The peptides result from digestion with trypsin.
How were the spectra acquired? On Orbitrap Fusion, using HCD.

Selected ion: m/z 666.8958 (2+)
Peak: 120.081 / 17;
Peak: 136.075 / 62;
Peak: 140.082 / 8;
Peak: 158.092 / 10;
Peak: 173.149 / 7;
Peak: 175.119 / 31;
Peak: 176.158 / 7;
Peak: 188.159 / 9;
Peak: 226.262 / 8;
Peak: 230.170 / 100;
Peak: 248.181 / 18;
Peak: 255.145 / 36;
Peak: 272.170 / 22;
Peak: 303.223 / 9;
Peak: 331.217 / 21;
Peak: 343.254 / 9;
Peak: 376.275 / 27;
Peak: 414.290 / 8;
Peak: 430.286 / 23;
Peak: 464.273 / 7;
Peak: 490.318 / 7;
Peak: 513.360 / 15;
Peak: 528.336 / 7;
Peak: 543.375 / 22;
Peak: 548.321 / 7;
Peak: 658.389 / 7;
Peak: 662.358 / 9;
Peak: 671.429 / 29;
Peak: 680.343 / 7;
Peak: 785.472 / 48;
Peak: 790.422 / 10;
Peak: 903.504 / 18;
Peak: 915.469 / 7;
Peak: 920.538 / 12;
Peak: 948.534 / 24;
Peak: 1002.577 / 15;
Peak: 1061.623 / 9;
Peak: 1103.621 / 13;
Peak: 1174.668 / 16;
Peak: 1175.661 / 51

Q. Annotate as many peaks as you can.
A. 175.119 = y(1) +R, 272.170 = y(2) +P, 548.321 = y(4) +YL, 662.358 = y(5) +N, 790.422 = y(6) +Q, 903.504 = y(7) +L, 1002.577 = y(8) +V, 331.217 = b(1) +[TMT6plex]-T, 430.286 = b(2) +V, 543.375 = b(3) +L, 671.429 = b(4) +Q, 785.472 = b(5) +N, 948.534 = b(6) +Y, 1061.623 = b(7) +L, 158.092 = y(1)-NH3, 255.145 = y(2)-NH3, 303.223 = a(1), 920.538 = a(6), 658.389 = precursor-NH3 2+, 136.075 = immonium Y, 230.170 = intact tag

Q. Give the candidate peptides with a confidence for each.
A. [TMT6plex]-TVLQNYLPR - 99%

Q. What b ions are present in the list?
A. b1, b2, b3, b4, b5, b6 and b7.

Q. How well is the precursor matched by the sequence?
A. The calculated m/z is 666.8955, so the error is +0.5 ppm.